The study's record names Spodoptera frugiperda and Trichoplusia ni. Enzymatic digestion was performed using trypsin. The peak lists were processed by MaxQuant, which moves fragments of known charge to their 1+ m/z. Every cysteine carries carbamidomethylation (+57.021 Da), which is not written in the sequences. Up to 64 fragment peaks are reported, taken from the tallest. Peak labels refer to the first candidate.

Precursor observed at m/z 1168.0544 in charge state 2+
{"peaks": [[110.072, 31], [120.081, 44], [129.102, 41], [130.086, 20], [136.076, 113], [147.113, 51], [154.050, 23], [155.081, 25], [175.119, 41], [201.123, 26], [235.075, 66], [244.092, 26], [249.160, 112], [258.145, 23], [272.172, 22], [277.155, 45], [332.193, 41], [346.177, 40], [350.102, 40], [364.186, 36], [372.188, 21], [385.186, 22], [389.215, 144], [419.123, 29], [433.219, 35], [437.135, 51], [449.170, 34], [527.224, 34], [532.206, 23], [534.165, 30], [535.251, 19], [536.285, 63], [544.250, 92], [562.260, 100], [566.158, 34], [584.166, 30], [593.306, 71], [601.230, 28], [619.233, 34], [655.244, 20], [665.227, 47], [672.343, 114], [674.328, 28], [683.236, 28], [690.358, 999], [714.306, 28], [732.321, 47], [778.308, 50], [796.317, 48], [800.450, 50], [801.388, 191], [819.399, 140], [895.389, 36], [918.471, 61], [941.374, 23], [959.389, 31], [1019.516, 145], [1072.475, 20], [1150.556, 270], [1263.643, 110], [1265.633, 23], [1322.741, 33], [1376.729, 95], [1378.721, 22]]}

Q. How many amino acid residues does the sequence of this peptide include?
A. 21 residues long.

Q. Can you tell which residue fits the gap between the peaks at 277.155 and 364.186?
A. Delta = 87.031; match: serine (S) (residue mass 87.032).

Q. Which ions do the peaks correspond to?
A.
147.113 → y1 +K
332.193 → y3 +GQ
389.215 → y4 +G
536.285 → y5 +F
593.306 → y6 +G
690.358 → y7 +P
819.399 → y8 +E
918.471 → y9 +V
1019.516 → y10 +T
1150.556 → y11 +M
1263.643 → y12 +I
1376.729 → y13 +L
277.155 → b2 +YI
364.186 → b3 +S
959.389 → b8
1072.475 → b9 +L
129.102 → y1-H2O
130.086 → y1-NH3
258.145 → y2-NH3
372.188 → y4-NH3
801.388 → y8-H2O
346.177 → b3-H2O
796.317 → b7-CH4SO
895.389 → b8-CH4SO
941.374 → b8-H2O
249.160 → a2
155.081 → internal-PG
201.123 → internal-IS
235.075 → internal-SM[Oxidation]
350.102 → internal-M[Oxidation]SD
437.135 → internal-SM[Oxidation]SD
449.170 → internal-SDM[Oxidation]V
544.250 → internal-PGFGGQ
120.081 → Imm-F
136.076 → Imm-Y

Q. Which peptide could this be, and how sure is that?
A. YISM[Oxidation]SDM[Oxidation]VLIMTVEPGFGGQK
Posterior probability: 0.99

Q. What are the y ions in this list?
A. y1, y3, y4, y5, y6, y7, y8, y9, y10, y11, y12 and y13.

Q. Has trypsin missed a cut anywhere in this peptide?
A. No.

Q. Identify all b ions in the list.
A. b2, b3, b8 and b9.